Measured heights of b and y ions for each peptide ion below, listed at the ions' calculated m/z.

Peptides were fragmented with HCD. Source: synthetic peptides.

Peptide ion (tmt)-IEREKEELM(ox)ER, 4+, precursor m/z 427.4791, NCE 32
[
175.119 Th / 54 <y1>
282.644 Th / 6 <y4++>
304.162 Th / 52 <y2>
314.703 Th / 16 <b3++>
338.864 Th / 17 <b6+++>
343.254 Th / 17 <b1>
379.224 Th / 38 <b4++>
381.878 Th / 13 <b7+++>
419.573 Th / 17 <b8+++>
443.271 Th / 55 <b5++>
451.197 Th / 55 <y3>
472.297 Th / 10 <b2>
507.793 Th / 47 <b6++>
564.281 Th / 16 <y4>
572.314 Th / 100 <b7++>
628.856 Th / 11 <b8++>
]

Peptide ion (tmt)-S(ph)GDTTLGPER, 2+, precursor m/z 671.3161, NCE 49
[
175.119 Th / 100 <y1>
304.162 Th / 3 <y2>
397.169 Th / 5 <b1>
401.214 Th / 12 <y3>
458.236 Th / 23 <y4>
569.217 Th / 7 <b3>
571.320 Th / 12 <y5>
672.367 Th / 7 <y6>
773.415 Th / 27 <y7>
888.442 Th / 1 <y8>
945.464 Th / 3 <y9>
]

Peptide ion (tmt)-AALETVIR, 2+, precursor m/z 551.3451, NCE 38
[
175.119 Th / 100 <y1>
288.203 Th / 8 <y2>
301.207 Th / 30 <b1>
372.244 Th / 28 <b2>
387.271 Th / 6 <y3>
485.328 Th / 29 <b3>
488.319 Th / 40 <y4>
614.371 Th / 57 <b4>
617.362 Th / 8 <y5>
715.419 Th / 78 <b5>
730.446 Th / 12 <y6>
801.483 Th / 25 <y7>
814.487 Th / 44 <b6>
927.571 Th / 15 <b7>
]

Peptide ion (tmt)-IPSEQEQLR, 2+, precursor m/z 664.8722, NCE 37
[
175.119 Th / 18 <y1>
288.203 Th / 3 <y2>
343.254 Th / 60 <b1>
416.262 Th / 10 <y3>
493.749 Th / 3 <y8++>
527.339 Th / 3 <b3>
545.304 Th / 2 <y4>
656.382 Th / 11 <b4>
673.363 Th / 11 <y5>
784.440 Th / 7 <b5>
802.405 Th / 3 <y6>
889.437 Th / 7 <y7>
913.483 Th / 8 <b6>
986.490 Th / 100 <y8>
1041.541 Th / 6 <b7>
]

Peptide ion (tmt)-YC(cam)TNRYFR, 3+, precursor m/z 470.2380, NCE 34
[
175.119 Th / 100 <y1>
243.129 Th / 4 <y3++>
321.180 Th / 7 <y4++>
322.187 Th / 43 <y2>
378.201 Th / 14 <y5++>
393.234 Th / 48 <b1>
428.725 Th / 12 <y6++>
462.732 Th / 82 <b5++>
485.251 Th / 73 <y3>
508.740 Th / 30 <y7++>
544.263 Th / 32 <b6++>
553.264 Th / 70 <b2>
617.797 Th / 59 <b7++>
654.312 Th / 25 <b3>
768.355 Th / 11 <b4>
]

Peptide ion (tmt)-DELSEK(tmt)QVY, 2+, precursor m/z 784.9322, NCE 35
[
182.081 Th / 3 <y1>
345.197 Th / 50 <b1>
474.240 Th / 46 <b2>
580.832 Th / 40 <b6++>
587.324 Th / 24 <b3>
644.861 Th / 100 <b7++>
674.356 Th / 13 <b4>
694.395 Th / 59 <b8++>
766.466 Th / 24 <y4>
803.398 Th / 27 <b5>
895.509 Th / 7 <y5>
982.541 Th / 15 <y6>
1095.625 Th / 10 <y7>
1224.667 Th / 13 <y8>
]

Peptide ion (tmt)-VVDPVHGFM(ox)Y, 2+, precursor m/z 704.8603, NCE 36
[
329.117 Th / 11 <y2>
329.239 Th / 18 <b1>
428.307 Th / 13 <b2>
438.761 Th / 32 <b6++>
467.271 Th / 59 <b7++>
476.185 Th / 2 <y3>
540.806 Th / 9 <b8++>
543.334 Th / 100 <b3>
614.323 Th / 4 <b9++>
640.387 Th / 18 <b4>
670.265 Th / 7 <y5>
739.455 Th / 58 <b5>
866.387 Th / 2 <y7>
876.514 Th / 5 <b6>
933.536 Th / 2 <b7>
]

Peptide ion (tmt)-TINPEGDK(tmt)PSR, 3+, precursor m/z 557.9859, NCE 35
[
175.119 Th / 15 <y1>
331.218 Th / 13 <b1>
358.734 Th / 100 <y4++>
416.248 Th / 2 <y5++>
444.302 Th / 11 <b2>
444.759 Th / 23 <y6++>
557.806 Th / 17 <y8++>
614.828 Th / 5 <y9++>
657.377 Th / 10 <b8++>
671.370 Th / 5 <y10++>
716.462 Th / 3 <y4>
749.419 Th / 6 <b10++>
784.440 Th / 4 <b5>
888.510 Th / 2 <y6>
956.489 Th / 11 <b7>
1114.605 Th / 3 <y8>
]

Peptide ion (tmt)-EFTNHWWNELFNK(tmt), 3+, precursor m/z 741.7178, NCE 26
[
359.213 Th / 5 <b1>
376.276 Th / 17 <y1>
429.719 Th / 69 <b5++>
490.319 Th / 41 <y2>
522.759 Th / 79 <b6++>
590.322 Th / 4 <y7++>
615.798 Th / 45 <b7++>
637.387 Th / 75 <y3>
672.820 Th / 34 <b8++>
683.361 Th / 8 <y8++>
721.372 Th / 23 <b4>
737.341 Th / 100 <b9++>
750.471 Th / 43 <y4>
751.891 Th / 6 <y9++>
793.883 Th / 68 <b10++>
858.431 Th / 41 <b5>
859.436 Th / 15 <y11++>
867.417 Th / 21 <b11++>
879.514 Th / 30 <y5>
924.439 Th / 13 <b12++>
993.557 Th / 53 <y6>
1044.510 Th / 9 <b6>
1179.636 Th / 48 <y7>
1230.589 Th / 3 <b7>
1365.715 Th / 7 <y8>
]

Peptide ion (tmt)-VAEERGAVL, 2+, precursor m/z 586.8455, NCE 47
[
132.102 Th / 13 <y1>
231.170 Th / 30 <y2>
302.207 Th / 2 <y3>
329.239 Th / 84 <b1>
400.276 Th / 76 <b2>
407.735 Th / 27 <b5++>
436.245 Th / 13 <b6++>
471.764 Th / 10 <b7++>
515.330 Th / 37 <y5>
521.298 Th / 2 <b8++>
529.318 Th / 100 <b3>
644.373 Th / 46 <y6>
658.361 Th / 53 <b4>
773.415 Th / 7 <y7>
844.452 Th / 29 <y8>
942.521 Th / 2 <b7>
]

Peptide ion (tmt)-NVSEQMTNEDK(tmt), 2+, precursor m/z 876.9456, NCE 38
[
344.213 Th / 87 <b1>
376.276 Th / 100 <y1>
443.282 Th / 39 <b2>
491.303 Th / 22 <y2>
530.314 Th / 27 <b3>
620.345 Th / 12 <y3>
659.356 Th / 35 <b4>
734.388 Th / 16 <y4>
787.415 Th / 39 <b5>
835.436 Th / 22 <y5>
918.455 Th / 17 <b6>
966.476 Th / 14 <y6>
1019.503 Th / 8 <b7>
1094.535 Th / 11 <y7>
1133.546 Th / 7 <b8>
1223.578 Th / 4 <y8>
1262.588 Th / 6 <b9>
1310.610 Th / 16 <y9>
1377.615 Th / 15 <b10>
1409.678 Th / 6 <y10>
]

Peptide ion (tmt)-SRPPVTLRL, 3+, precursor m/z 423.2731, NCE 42
[
132.102 Th / 14 <y1>
237.155 Th / 62 <b2++>
285.682 Th / 24 <b3++>
288.203 Th / 38 <y2>
317.202 Th / 48 <b1>
349.732 Th / 14 <y6++>
383.742 Th / 38 <b5++>
398.258 Th / 24 <y7++>
401.287 Th / 24 <y3>
434.266 Th / 81 <b6++>
473.303 Th / 19 <b2>
476.309 Th / 5 <y8++>
490.808 Th / 33 <b7++>
502.335 Th / 100 <y4>
601.403 Th / 43 <y5>
698.456 Th / 67 <y6>
795.509 Th / 48 <y7>
867.525 Th / 10 <b6>
]

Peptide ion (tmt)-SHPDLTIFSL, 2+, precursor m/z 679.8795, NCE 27
[
132.102 Th / 2 <y1>
219.134 Th / 19 <y2>
366.202 Th / 18 <y3>
390.216 Th / 18 <b5++>
440.740 Th / 100 <b6++>
454.261 Th / 17 <b2>
479.286 Th / 3 <y4>
497.282 Th / 81 <b7++>
570.816 Th / 61 <b8++>
580.334 Th / 1 <y5>
614.332 Th / 36 <b9++>
666.341 Th / 7 <b4>
779.425 Th / 8 <b5>
880.473 Th / 16 <b6>
905.498 Th / 4 <y8>
993.557 Th / 24 <b7>
1140.625 Th / 6 <b8>
]